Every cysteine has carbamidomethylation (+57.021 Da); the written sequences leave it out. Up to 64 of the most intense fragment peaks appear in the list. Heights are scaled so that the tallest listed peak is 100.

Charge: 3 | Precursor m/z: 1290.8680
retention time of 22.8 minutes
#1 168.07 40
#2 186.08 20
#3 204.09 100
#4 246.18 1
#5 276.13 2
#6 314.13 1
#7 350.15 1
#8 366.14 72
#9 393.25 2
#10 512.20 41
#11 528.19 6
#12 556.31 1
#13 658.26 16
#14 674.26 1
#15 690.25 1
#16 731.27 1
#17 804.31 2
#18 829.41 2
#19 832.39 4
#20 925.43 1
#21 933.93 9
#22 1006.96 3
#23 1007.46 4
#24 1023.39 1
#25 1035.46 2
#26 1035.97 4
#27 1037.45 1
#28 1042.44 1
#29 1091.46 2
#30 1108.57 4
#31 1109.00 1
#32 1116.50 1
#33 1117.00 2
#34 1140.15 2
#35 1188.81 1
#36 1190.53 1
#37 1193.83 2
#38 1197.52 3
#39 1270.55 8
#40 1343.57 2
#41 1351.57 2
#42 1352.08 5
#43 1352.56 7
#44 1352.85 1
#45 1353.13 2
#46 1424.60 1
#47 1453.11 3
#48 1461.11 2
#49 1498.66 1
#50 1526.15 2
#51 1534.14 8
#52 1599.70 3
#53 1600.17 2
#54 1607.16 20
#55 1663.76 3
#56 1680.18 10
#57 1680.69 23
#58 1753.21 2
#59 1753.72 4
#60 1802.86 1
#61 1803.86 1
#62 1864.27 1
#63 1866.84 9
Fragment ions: none
What it could be: not identified
Measured neutral mass: 3869.582 Da

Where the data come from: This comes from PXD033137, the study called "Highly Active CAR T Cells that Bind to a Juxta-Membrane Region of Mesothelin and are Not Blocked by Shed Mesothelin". Biological source: Homo sapiens. Proteins were proteolysed with trypsin. Spectra from Orbitrap Fusion.